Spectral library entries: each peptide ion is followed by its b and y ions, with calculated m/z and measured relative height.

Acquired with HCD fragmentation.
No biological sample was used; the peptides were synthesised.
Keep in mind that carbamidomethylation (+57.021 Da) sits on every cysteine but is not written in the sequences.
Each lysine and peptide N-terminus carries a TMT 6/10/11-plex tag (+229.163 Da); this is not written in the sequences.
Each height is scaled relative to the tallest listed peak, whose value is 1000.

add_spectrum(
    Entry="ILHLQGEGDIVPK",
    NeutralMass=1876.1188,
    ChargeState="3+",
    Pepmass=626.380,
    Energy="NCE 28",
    mz_array=[237.168, 297.202, 353.744, 376.276, 417.774, 446.284, 456.338, 473.328, 510.806, 539.316, 572.397, 593.397, 596.830, 653.372, 685.481, 702.906, 706.481, 800.508, 834.540, 857.529, 1043.593, 1192.652],
    intensity_array=[90, 30, 40, 240, 190, 70, 40, 1000, 170, 60, 200, 120, 760, 470, 90, 290, 80, 30, 30, 70, 50, 20],
    assignment=["y2 2+", "b3 2+", "b4 2+", "y1", "b5 2+", "b6 2+", "b2", "y2", "b7 2+", "b8 2+", "y3", "b3", "b9 2+", "b10 2+", "y4", "b11 2+", "b4", "y5", "b5", "y6", "y8", "b9"]
)

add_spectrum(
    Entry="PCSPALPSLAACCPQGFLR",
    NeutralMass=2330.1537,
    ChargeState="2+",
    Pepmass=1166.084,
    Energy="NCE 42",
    mz_array=[175.119, 288.203, 487.254, 492.293, 574.286, 671.338, 717.404, 742.376, 855.460, 877.435, 1037.466, 1039.544, 1108.503, 1152.628, 1179.540, 1476.709, 1757.883],
    intensity_array=[480, 70, 750, 130, 680, 120, 350, 1000, 630, 100, 70, 100, 90, 60, 100, 240, 90],
    assignment=["y1", "y2", "b2", "y4", "b3", "b4", "y6", "b5", "b6", "y7", "y8", "b8", "y9", "b9", "y10", "y13", "y16"]
)

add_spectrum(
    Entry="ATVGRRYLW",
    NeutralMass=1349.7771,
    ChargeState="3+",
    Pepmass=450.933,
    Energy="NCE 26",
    mz_array=[205.097, 318.181, 357.727, 402.255, 425.738, 435.777, 501.323, 525.796, 573.851],
    intensity_array=[1000, 200, 167, 733, 67, 433, 133, 133, 200],
    assignment=["y1", "y2", "b5 2+", "b2", "y6 2+", "b6 2+", "b3", "y8 2+", "b8 2+"]
)

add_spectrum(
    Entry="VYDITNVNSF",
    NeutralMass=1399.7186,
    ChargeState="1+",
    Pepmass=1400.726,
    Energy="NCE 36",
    mz_array=[329.239, 492.302, 607.329, 720.413, 821.461, 935.504, 1034.572, 1148.615],
    intensity_array=[220, 100, 1000, 170, 140, 190, 30, 20],
    assignment=["b1", "b2", "b3", "b4", "b5", "b6", "b7", "b8"]
)

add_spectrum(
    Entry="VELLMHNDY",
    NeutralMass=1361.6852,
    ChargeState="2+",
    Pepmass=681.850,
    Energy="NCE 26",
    mz_array=[182.081, 297.108, 329.239, 411.151, 458.281, 476.778, 533.799, 548.210, 571.365, 591.313, 679.250, 684.449, 815.490, 905.419, 952.549],
    intensity_array=[10, 10, 20, 70, 80, 300, 480, 220, 110, 1000, 90, 450, 740, 10, 160],
    assignment=["y1", "y2", "b1", "y3", "b2", "b6 2+", "b7 2+", "y4", "b3", "b8 2+", "y5", "b4", "b5", "y7", "b6"]
)

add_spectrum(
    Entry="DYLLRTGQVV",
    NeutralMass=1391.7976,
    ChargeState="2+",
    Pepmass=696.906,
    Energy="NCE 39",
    mz_array=[118.086, 217.155, 345.197, 445.768, 496.292, 508.260, 524.811, 588.832, 621.345, 638.367, 659.383, 734.429, 772.468, 885.552, 1048.599, 1176.657],
    intensity_array=[100, 130, 970, 150, 20, 690, 80, 250, 1000, 110, 90, 440, 100, 90, 520, 20],
    assignment=["y1", "y2", "b1", "b5 2+", "b6 2+", "b2", "y9 2+", "b8 2+", "b3", "b9 2+", "y6", "b4", "y7", "y8", "b7", "b8"]
)

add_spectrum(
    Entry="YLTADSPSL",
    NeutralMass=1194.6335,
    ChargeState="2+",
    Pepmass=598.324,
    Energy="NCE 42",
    mz_array=[132.102, 219.134, 316.187, 393.234, 403.219, 506.318, 607.365, 678.402, 793.429, 880.461],
    intensity_array=[80, 200, 270, 580, 10, 440, 460, 220, 1000, 200],
    assignment=["y1", "y2", "y3", "b1", "y4", "b2", "b3", "b4", "b5", "b6"]
)

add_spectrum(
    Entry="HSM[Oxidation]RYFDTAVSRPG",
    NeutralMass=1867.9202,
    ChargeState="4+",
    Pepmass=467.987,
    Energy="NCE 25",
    mz_array=[173.092, 258.150, 293.669, 301.152, 329.193, 394.857, 416.225, 428.540, 452.219, 460.734, 515.294, 534.268, 586.331, 591.782, 601.297, 642.306, 677.824, 687.378, 727.358],
    intensity_array=[70, 120, 20, 10, 40, 240, 1000, 180, 30, 10, 880, 20, 180, 470, 30, 660, 760, 40, 20],
    assignment=["y2", "y5 2+", "y6 2+", "b3 2+", "y3", "b7 3+", "y4", "b8 3+", "b9 3+", "b5 2+", "y5", "b6 2+", "y6", "b7 2+", "b3", "b8 2+", "b9 2+", "y7", "b10 2+"]
)

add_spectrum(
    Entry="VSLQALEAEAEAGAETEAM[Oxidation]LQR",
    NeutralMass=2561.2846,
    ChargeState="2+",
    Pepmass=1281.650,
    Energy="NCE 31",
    mz_array=[175.119, 303.178, 329.239, 416.271, 529.355, 634.334, 657.413, 728.450, 841.534, 970.577, 1041.614, 1121.526, 1170.657, 1192.563, 1241.694, 1370.736, 1392.642, 1441.774, 1521.685, 1592.722, 1721.765, 1834.849],
    intensity_array=[130, 140, 770, 510, 540, 160, 700, 1000, 900, 960, 540, 440, 690, 560, 540, 420, 460, 200, 160, 480, 160, 110],
    assignment=["y1", "y2", "b1", "b2", "b3", "y5", "b4", "b5", "b6", "b7", "b8", "y10", "b9", "y11", "b10", "b11", "y13", "b12", "y14", "y15", "y16", "y17"]
)